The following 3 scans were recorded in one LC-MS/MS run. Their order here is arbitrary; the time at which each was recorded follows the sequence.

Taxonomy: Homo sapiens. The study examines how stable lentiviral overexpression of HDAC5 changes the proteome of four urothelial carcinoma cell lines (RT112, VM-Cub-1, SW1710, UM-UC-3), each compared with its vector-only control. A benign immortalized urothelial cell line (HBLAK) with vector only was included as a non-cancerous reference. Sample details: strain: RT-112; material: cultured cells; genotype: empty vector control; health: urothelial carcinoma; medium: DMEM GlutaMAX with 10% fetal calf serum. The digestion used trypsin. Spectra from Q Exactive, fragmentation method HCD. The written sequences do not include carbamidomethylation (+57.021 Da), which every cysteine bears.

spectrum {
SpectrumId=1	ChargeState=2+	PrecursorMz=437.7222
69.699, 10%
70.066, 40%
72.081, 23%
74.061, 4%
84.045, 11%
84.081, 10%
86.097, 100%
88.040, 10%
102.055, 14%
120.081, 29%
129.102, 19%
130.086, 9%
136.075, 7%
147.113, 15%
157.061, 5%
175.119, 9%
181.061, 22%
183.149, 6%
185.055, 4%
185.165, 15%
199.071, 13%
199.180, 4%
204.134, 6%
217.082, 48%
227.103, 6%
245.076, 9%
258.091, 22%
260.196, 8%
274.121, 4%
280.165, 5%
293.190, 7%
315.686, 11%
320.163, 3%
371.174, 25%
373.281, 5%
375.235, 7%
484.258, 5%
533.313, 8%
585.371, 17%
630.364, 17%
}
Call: DEPCLLK, very strong
Fragment ions: 70.066 (P immonium), 84.045 (E-H2O immonium), 84.081 (K-NH3 immonium), 86.097 (L/I immonium), 88.040 (a1), 102.055 (E immonium), 129.102 (y1-H2O), 130.086 (y1-NH3), 147.113 (y1), 217.082 (a2), 227.103 (EP internal), 245.076 (b2), 258.091 (PC internal), 260.196 (y2), 274.121 (CL internal), 315.686 (y5^2+), 371.174 (PCL internal), 373.281 (y3), 484.258 (PCLL internal), 533.313 (y4), 630.364 (y5)
Eluted at 26.2 min

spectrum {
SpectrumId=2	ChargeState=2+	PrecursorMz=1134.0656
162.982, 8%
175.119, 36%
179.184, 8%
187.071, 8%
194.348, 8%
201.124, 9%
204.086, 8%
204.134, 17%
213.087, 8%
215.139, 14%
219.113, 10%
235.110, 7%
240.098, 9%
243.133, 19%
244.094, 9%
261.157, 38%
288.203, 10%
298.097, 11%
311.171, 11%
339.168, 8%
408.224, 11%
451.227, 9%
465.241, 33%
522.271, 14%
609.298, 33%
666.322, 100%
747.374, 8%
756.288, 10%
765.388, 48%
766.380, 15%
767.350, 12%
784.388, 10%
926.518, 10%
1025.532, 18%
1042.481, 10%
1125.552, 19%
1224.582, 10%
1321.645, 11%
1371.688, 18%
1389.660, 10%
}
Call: ELICHNQFSLFLVGSGGFGGK, very strong
Fragment ions: 201.124 (SL internal), 204.134 (y2), 215.139 (a2), 235.110 (FS internal), 243.133 (b2), 261.157 (y3), 298.097 (CH internal), 408.224 (y4), 465.241 (y5), 522.271 (y6), 609.298 (y7), 666.322 (y8), 747.374 (y9-H2O), 765.388 (y9), 767.350 (b6), 1025.532 (y11), 1042.481 (b8), 1125.552 (precursor-NH3^2+), 1224.582 (b10-H2O), 1389.660 (b11)
Eluted at 97.4 min

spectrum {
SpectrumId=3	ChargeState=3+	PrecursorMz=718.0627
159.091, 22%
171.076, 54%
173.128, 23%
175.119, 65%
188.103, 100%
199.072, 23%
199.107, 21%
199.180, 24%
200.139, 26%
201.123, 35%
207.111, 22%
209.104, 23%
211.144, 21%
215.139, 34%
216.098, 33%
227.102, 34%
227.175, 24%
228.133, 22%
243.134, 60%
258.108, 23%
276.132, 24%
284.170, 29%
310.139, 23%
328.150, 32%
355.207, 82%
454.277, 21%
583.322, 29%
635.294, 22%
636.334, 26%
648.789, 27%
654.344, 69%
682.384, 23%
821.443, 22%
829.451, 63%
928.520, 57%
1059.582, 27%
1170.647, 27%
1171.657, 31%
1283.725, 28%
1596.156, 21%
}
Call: NTPETVNLIIEVFVEVAHK, very strong
Fragment ions: 188.103 (a2), 199.072 (b2-NH3), 216.098 (b2), 284.170 (y2), 310.139 (TPE-H2O internal), 328.150 (TPE internal), 355.207 (y3), 454.277 (y4), 583.322 (y5), 654.344 (PETVNL internal), 682.384 (y6), 829.451 (y7), 928.520 (y8), 1170.647 (y10), 1171.657 (y10 isotope), 1283.725 (y11)
Eluted at 125.4 min